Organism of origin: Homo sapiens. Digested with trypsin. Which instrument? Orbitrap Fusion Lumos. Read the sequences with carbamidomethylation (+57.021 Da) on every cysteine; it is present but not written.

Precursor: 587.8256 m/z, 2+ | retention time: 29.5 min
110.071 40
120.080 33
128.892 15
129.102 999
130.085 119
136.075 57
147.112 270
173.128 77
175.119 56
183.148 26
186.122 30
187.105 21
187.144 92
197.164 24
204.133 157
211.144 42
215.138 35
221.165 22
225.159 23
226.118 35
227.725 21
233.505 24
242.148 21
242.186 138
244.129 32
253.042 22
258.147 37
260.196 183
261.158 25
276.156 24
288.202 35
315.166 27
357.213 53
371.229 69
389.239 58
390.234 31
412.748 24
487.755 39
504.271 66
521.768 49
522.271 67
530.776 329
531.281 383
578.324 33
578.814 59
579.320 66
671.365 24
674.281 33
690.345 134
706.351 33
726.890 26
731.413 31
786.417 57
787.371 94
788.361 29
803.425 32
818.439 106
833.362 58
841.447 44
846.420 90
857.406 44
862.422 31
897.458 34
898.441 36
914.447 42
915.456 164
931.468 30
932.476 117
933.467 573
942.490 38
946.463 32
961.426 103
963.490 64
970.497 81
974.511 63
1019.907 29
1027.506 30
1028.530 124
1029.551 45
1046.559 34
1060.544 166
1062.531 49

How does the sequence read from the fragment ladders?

Neutral precursor mass: 1173.637 Da, from m/z 587.8256 at charge 2+.

We read the y series from the C-terminus, starting from water plus a proton (19.018):
y1 147.112: +128.094 = K
y2 260.196: +113.084 = L/I
y3 389.239: +129.043 = E
y4 504.271: +115.032 = D
y5 690.345: +186.074 = W
y6 818.439: +128.094 = K
y7 933.467: +115.028 = D
Step from the final y ion to the whole peptide (MH+): 241.18 = a gap consistent with K + L/I

Reading from the N-terminal end, the b series starts at a proton (1.007):
b2 242.186: +241.179 = a gap consistent with K + L/I
b3 357.213: +115.027 = D
b ion 786.417: +429.204 = an open gap
b ion 915.456: +129.039 = E
b ion 1028.530: +113.074 = L/I
The whole peptide (MH+ - H2O) lies 128.10 above the last b ion, matching K

Result: [gap 241.179]DKWDELK, incomplete where a mass is shown. Each L may be isoleucine.

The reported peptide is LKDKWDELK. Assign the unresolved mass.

LK weighs 241.179, for the gap of 241.179.
Total: 1173.639 Da calculated, 1173.637 Da from the precursor.

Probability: 99%
Explained peaks: 147.11 [y1], 260.20 [y2], 389.24 [y3], 504.27 [y4], 690.35 [y5], 818.44 [y6], 933.47 [y7], 531.28 [y8++], 242.19 [b2], 357.21 [b3], 786.42 [b6], 915.46 [b7], 1028.53 [b8], 129.10 [y1-H2O], 130.09 [y1-NH3], 371.23 [y3-H2O], 225.16 [b2-NH3], 244.13 [int(KD)]